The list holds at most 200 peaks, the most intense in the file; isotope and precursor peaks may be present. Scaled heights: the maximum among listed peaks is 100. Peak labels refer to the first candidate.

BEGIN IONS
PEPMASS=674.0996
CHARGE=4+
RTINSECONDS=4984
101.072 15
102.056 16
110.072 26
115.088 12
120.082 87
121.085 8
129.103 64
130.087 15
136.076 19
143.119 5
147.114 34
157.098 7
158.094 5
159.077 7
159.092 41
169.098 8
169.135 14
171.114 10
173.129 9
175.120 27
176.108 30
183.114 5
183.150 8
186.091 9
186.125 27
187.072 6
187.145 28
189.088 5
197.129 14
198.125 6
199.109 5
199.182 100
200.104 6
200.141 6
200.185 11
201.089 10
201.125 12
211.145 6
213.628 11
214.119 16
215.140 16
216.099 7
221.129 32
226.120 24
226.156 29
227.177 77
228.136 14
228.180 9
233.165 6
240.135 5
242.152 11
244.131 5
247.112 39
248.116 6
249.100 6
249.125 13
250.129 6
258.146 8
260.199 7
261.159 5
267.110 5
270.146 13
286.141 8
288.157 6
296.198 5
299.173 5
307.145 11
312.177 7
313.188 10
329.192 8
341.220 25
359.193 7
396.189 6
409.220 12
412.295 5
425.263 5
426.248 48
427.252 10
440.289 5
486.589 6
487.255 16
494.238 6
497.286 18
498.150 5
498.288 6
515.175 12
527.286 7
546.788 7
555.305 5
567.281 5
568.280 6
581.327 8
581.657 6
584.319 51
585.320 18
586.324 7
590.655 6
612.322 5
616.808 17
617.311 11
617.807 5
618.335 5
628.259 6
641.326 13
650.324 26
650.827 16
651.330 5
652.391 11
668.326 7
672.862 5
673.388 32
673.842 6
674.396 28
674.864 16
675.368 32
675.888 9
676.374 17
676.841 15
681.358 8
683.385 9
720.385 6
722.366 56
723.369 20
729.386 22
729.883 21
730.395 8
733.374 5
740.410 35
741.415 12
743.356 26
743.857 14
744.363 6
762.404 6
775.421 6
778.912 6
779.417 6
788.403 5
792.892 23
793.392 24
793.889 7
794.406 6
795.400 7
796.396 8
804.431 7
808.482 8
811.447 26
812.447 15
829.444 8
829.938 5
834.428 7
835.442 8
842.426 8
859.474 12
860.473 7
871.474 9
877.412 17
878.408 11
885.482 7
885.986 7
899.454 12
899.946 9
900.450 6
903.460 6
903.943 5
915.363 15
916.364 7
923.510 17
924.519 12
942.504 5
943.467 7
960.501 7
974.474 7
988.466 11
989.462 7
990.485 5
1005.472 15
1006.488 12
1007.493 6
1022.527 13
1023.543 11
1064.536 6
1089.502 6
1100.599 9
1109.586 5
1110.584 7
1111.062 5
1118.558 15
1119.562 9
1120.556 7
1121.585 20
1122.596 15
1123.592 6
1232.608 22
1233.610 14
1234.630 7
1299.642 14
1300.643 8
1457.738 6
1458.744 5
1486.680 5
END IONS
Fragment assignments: y1 = 147.11, y6 = 733.37, y7 = 834.43, y10^2+ = 568.28, y11 = 1232.61, y11^2+ = 616.81, y13^2+ = 729.39, y13^3+ = 486.59, y14^2+ = 778.91, y15^2+ = 829.44, y20^2+ = 1110.58, b2 = 249.13, y1-H2O = 129.10, y1-NH3 = 130.09, y2-H2O = 258.15, y13-H2O^2+ = 720.39, a2 = 221.13, imm. Q = 101.07, imm. E = 102.06, imm. F = 120.08, imm. F isotope = 121.09, y11^2+ isotope = 617.31, y11^2+ 2nd isotope = 617.81, y13^2+ isotope = 729.88, y14^2+ isotope = 779.42, y15^2+ isotope = 829.94, y11 isotope = 1233.61
ID: FTPQSTLNFTVPKPTAETDDKVEK (confidence 0.90)
Mods: none | Formula: C120H189N29O41 | Calculated monoisotopic mass: 2692.3596 Da | Error: +3.6 ppm | Backbone bonds with an ion: 10 of 23 | Protein match: Ist2p (IST2, A0A1D8PE41) | Protein positions: 671-694 | Taxon: Candida albicans | Measured neutral mass: 2692.369 Da

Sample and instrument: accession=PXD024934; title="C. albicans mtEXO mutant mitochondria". Sample species: Candida albicans. Recorded for this sample: material: isolated mitochondria; extract: FASP trypsin digest. Protein cleavage by trypsin. Instrument: LTQ Orbitrap Elite, HCD.